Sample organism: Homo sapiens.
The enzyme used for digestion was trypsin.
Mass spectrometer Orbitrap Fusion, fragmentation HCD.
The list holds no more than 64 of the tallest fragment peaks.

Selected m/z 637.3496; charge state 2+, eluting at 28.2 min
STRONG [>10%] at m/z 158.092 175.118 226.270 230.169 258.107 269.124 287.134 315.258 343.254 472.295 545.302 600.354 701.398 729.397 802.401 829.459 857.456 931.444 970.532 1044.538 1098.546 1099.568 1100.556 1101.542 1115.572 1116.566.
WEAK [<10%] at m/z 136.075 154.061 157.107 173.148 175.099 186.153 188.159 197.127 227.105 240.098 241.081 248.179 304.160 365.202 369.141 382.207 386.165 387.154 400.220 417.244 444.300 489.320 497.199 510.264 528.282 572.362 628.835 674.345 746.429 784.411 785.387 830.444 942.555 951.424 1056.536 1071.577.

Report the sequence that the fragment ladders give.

The precursor, m/z 637.3496 with charge state 2+, has neutral mass 1272.685 Da.

y series, C-terminal residue first, counted from water plus a proton (19.018):
y1 175.118: +156.100 = R
y2 304.160: +129.042 = E
y3 417.244: +113.084 = L/I
y4 545.302: +128.058 = Q
y5 674.345: +129.043 = E
y6 802.401: +128.056 = Q
y7 931.444: +129.043 = E
Remainder from the last y ion to MH+: 342.25 = L/I with the terminal +229.16

The b ions, taken from the N-terminus, build up from a proton (1.007):
b1 343.254: +342.247 = L/I with the terminal +229.16
b2 472.295: +129.041 = E
b3 600.354: +128.059 = Q
b4 729.397: +129.043 = E
b5 857.456: +128.059 = Q
b6 970.532: +113.076 = L/I
From the end of the b ladder to the whole peptide (MH+, less water): 285.15 = a gap that fits E + R, or V + W (order open)

The matched peptide is (+229.16)-LEQEQLER, calculated mass 1272.688 Da. The ladders do not distinguish L from I.

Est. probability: 0.99
What each peak is:
y1-H2O: 157.107
y1-NH3: 158.092
y1: 175.118
cleaved tag: 230.169
int. EQ-H2O: 240.098
int. EQ: 258.107
y2-NH3: 287.134
y2: 304.160
a1: 315.258
b1: 343.254
int. QEQ: 386.165
y3-NH3: 400.220
y3: 417.244
a2: 444.300
b2: 472.295
y4: 545.302
a3: 572.362
b3: 600.354
parent-NH3++: 628.835
y5: 674.345
a4: 701.398
b4: 729.397
y6: 802.401
a5: 829.459
b5: 857.456
y7: 931.444
b6: 970.532